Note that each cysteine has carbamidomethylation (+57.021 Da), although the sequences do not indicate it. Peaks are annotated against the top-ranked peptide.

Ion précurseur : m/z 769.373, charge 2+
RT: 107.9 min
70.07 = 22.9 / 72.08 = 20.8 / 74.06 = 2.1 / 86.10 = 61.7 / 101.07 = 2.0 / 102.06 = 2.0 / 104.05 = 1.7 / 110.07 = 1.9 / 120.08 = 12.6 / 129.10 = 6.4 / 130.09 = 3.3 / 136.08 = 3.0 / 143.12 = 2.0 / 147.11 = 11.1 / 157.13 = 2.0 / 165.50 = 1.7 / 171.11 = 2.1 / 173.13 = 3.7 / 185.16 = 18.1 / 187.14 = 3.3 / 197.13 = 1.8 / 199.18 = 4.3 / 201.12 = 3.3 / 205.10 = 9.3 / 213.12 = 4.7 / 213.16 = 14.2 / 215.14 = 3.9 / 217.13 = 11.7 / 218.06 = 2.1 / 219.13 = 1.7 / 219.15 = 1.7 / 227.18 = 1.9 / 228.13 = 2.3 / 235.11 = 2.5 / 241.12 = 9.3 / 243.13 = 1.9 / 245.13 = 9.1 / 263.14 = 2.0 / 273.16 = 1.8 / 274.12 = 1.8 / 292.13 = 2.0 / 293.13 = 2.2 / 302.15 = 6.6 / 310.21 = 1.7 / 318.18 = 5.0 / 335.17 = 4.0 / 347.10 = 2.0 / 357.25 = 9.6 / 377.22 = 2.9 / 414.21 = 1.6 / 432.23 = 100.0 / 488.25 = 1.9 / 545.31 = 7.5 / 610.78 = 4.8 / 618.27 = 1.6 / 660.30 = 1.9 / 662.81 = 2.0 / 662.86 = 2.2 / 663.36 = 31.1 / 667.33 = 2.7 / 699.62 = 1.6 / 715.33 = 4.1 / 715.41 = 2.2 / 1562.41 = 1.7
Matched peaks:
147.11: y1
335.17: y3
432.23: y4
545.31: y5
610.78: y11(2+)
667.33: y12(2+)
205.10: b2
318.18: b3
129.10: y1-H2O
130.09: y1-NH3
414.21: y4-H2O
143.12: internal-GL-CO
171.11: internal-GL
173.13: internal-SL-CO
199.18: internal-LI-CO
201.12: internal-SL
215.14: internal-LE-CO
218.06: internal-GC
227.18: internal-LI
243.13: internal-LE
347.10: internal-EGC
70.07: imm. P
86.10: imm. L/I
102.06: imm. E
104.05: imm. M
120.08: imm. F
What it could be:
* FGLEGCESLIPGMK (high)
Monoisotopic mass: 1536.7316 Da
Intensity explained: 59%
Backbone bonds with an ion: 6 of 13
Protein match: 2-oxoglutarate dehydrogenase, mitochondrial (CNAG_03674, J9VKN8)
Location: 277-290
Protein's organism: Cryptococcus neoformans
Residues whose order the peaks leave open: F1-G2, E4-L9, G12-M13

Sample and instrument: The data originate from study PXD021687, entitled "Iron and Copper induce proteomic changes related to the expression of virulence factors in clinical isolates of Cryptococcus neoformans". The material is from Cryptococcus neoformans VNI. The sample: strain: clinical isolate 2807 (VNI); material: cytoplasmic protein extract of yeast cells; medium: minimal medium. Protein digestion was performed with trypsin. Source instrument: Q Exactive HF.